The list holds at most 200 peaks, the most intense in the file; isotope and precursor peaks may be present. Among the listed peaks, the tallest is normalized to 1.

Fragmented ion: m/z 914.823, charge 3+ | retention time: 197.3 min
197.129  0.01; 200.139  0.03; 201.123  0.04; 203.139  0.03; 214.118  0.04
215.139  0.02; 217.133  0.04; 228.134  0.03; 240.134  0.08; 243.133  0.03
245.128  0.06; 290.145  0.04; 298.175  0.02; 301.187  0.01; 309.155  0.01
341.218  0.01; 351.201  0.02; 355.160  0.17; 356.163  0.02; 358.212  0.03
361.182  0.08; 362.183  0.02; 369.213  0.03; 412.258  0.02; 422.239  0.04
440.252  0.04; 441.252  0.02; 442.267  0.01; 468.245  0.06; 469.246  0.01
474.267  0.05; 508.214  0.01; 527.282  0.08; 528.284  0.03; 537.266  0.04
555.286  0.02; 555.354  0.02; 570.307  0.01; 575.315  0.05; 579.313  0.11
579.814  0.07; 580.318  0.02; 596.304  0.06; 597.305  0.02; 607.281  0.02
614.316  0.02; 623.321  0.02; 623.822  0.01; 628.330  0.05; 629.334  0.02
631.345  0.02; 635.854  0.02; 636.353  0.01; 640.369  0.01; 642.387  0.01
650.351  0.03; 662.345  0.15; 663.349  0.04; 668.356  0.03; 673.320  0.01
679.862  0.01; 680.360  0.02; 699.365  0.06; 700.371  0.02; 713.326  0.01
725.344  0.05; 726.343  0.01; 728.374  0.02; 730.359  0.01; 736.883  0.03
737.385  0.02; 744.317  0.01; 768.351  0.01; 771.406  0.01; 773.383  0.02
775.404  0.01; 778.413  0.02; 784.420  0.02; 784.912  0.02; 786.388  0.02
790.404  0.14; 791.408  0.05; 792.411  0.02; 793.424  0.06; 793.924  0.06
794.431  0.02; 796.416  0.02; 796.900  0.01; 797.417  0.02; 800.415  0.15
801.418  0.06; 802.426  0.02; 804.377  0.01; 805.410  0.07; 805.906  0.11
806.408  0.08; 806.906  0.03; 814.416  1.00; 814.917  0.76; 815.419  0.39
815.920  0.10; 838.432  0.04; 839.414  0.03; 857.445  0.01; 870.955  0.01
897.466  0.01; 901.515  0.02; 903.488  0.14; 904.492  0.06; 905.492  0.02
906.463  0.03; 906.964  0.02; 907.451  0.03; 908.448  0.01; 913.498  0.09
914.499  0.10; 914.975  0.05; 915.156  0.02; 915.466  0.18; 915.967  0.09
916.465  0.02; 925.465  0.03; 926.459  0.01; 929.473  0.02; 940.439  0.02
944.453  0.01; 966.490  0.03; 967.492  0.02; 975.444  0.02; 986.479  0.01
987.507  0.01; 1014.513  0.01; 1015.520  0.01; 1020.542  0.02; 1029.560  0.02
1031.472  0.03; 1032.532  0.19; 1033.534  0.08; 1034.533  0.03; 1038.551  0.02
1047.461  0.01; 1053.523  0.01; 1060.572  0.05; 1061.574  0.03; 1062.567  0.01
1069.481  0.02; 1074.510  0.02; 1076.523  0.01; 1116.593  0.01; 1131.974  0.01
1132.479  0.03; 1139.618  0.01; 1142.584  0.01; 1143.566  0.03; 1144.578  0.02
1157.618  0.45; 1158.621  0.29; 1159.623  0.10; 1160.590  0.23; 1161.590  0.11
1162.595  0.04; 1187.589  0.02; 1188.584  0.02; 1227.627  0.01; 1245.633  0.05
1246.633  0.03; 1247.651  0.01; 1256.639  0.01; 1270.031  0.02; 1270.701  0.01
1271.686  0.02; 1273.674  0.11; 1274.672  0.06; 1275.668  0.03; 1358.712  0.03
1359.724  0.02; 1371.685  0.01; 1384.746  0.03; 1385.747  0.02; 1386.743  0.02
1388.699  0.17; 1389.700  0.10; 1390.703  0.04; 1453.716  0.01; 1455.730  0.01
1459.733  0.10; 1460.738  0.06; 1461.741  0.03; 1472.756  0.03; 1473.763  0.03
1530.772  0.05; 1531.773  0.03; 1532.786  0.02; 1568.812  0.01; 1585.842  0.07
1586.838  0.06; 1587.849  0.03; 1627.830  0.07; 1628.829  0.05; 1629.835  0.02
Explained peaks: y3 +GPK 301.187; y5 +PE 527.282; y6 +T 628.330; y7 +A 699.365; y8 +T 800.415; y10 +FI 1060.572; y11 +P 1157.618; y11 2+ 579.313; y12 +L 1270.701; y12 2+ 635.854; y13 +N 1384.746; b2 +AK 200.139; b4 +IE 442.267; b5 +L 555.354; b6 +S 642.387; b10 1029.560; b11 +S 1116.593; b12 +E 1245.633; b12 2+ 623.321; b13 +I 1358.712; b13 2+ 679.862; b14 +N 1472.756; b14 2+ 736.883; b15 +L 1585.842; b15 2+ 793.424; y11-H2O 1139.618; y11-H2O 2+ 570.307; y22-NH3 2+ 1142.584; b12-H2O 1227.627; b12-H2O 2+ 614.316; b14-NH3 1455.730; b14-NH3 2+ 728.374; b15-NH3 1568.812; b15-H2O 2+ 784.420; b15-NH3 2+ 784.912; int. INL 341.218; int. LPF 358.212; int. PFITAT 631.345; y5 isotope 528.284; y11 2+ isotope 579.814; y11 2+ 2nd isotope 580.318; b12 2+ isotope 623.822; y6 isotope 629.334; y12 2+ isotope 636.353; b13 2+ isotope 680.360; y7 isotope 700.371; b14 2+ isotope 737.385; b15 2+ isotope 793.924; b15 2+ 2nd isotope 794.431; y8 isotope 801.418; y8 2nd isotope 802.426; y10 isotope 1061.574; y11 isotope 1158.621; y11 2nd isotope 1159.623; b12 isotope 1246.633; b13 isotope 1359.724; y13 isotope 1385.747; y13 2nd isotope 1386.743; b14 isotope 1473.763; b15 isotope 1586.838; b15 2nd isotope 1587.849
Assignment: AKIELSSATQSEINLPFITATPEGPK - high, 99%
Monoisotopic mass: 2741.4487 Da; Explained intensity: 26%; Backbone bonds with an ion: 16 of 25; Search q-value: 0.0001; Observed mass: 2741.447 Da

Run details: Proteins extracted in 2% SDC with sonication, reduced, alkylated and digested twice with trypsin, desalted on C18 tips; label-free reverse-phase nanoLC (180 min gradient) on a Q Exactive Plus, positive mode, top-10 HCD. Sample details: organism: Synechococcus; treatment: uninfected. The protease here was trypsin. Fragmentation = HCD.